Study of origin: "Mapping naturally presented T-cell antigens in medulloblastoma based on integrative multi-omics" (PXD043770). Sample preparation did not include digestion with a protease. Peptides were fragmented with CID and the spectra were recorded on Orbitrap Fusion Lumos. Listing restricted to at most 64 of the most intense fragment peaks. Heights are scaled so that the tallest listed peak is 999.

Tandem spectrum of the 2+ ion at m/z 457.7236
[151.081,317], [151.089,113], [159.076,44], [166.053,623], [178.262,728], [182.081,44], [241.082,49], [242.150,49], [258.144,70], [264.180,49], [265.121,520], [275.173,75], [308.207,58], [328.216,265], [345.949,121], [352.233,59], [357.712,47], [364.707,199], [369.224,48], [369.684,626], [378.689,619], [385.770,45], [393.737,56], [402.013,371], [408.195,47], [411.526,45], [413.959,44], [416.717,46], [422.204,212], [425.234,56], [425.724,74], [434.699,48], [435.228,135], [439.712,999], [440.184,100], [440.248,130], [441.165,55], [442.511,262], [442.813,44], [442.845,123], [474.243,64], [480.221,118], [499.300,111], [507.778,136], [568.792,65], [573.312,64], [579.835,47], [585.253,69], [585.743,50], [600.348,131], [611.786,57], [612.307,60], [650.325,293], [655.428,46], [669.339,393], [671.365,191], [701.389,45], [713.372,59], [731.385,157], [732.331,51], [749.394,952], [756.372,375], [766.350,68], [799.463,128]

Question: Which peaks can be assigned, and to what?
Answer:
y1 +M(+15.99) 166.05
y2 +V 265.12
y4 +GL 435.23
y6 +PH 669.34
y7 +S 756.37
y7 2+ 378.69
y8 2+ +S 422.20
b2 +AS 159.08
b5 +SPH 480.22
b7 +GL 650.33
b8 +V 749.39
y7-H2O 2+ 369.68
b8-H2O 731.39
precursor-CH4SO 2+ 425.72

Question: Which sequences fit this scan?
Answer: ASSPHGLVM(+15.99), 99%

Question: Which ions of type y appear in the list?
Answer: y1, y2, y4, y6, y7 and y8.

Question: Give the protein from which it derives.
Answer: Uncharacterized protein C3orf38 (C3orf38, Q5JPI3), residues 225 to 233.